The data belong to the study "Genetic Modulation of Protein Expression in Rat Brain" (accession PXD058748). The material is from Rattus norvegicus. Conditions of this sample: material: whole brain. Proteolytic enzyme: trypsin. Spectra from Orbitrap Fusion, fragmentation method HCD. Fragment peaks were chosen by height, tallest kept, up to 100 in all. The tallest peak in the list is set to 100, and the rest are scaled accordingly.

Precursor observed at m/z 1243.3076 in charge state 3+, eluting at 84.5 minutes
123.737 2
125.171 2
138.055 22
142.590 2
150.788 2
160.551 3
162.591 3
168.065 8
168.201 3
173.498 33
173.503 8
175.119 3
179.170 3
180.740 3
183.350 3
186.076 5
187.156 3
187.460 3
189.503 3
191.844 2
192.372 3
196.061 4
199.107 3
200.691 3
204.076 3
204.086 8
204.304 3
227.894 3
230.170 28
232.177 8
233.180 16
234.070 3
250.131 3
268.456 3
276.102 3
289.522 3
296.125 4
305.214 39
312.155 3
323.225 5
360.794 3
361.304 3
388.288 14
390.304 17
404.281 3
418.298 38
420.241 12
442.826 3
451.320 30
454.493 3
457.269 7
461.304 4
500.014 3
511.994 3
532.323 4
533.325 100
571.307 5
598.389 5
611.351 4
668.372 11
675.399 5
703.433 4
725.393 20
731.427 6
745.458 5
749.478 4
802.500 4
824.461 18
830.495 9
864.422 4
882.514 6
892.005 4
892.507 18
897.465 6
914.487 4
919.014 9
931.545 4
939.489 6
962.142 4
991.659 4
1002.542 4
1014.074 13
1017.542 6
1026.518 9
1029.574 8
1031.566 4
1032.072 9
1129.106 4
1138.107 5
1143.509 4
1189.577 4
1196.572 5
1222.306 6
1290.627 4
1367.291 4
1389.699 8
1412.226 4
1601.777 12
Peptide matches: {"(tmtpro)-IDPTVTM(ox)MQVEEK(tmtpro)PDVTYSDVGGC(cam)K(tmtpro)": "50%", "(tmtpro)-IDPTVTMM(ox)QVEEK(tmtpro)PDVTYSDVGGC(cam)K(tmtpro)": "45%"}
Protein match: 26S proteasome regulatory subunit 7 (Psmc2, Q63347) | Residues: 157-181
Annotation (first sequence): y1 451.320, y2 611.351, y3 668.372, y4 725.393, y5 824.461, y6 939.489, y7 1026.518, y8 1189.577, y9 1290.627, y10 1389.699, y12 1601.777, y13 2+ 1017.542, b1 418.298, b2 533.325, b4 731.427, b5 830.495, b6 931.545, a1 390.304, a4 703.433, a5 802.500, int PDV 312.155, tag ion 305.214